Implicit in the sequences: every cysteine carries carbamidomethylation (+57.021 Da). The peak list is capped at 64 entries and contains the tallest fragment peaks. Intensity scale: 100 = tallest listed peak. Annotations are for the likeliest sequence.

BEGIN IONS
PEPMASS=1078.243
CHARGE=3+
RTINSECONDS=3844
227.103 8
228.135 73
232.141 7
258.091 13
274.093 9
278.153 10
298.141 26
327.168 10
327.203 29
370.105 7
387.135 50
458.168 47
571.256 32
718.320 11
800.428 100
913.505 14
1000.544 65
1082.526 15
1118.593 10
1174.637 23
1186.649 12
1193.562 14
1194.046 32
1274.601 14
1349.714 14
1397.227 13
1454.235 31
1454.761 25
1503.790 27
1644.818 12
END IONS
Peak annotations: 800.43 (y7); 913.51 (y8); 1000.54 (y9); 1186.65 (y11); 1349.71 (y12); 1174.64 (y21(2+)); 228.14 (b2); 327.20 (b3); 227.10 (int(PE))
Peptide call: VQVLDTNDLRPLFSPTSYSVSLPENTAIR
Match confidence: 90%
Mods: none; Molecular formula: C143H230N38O47; Monoisotopic mass: 3231.6776 Da; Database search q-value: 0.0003; From protein: FAT atypical cadherin 1 (Fat1, A0A1L1SQU7); Location: 138-166; Measured neutral mass: 3231.707 Da

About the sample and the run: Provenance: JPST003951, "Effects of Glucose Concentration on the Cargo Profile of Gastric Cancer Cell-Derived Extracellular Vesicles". Sample source (organism): Mus musculus. The sample: strain: GAN-KP gastric cancer cells; material: extracellular vesicles from conditioned medium. Peptides were produced with trypsin as the protease. The spectra were recorded on Q Exactive.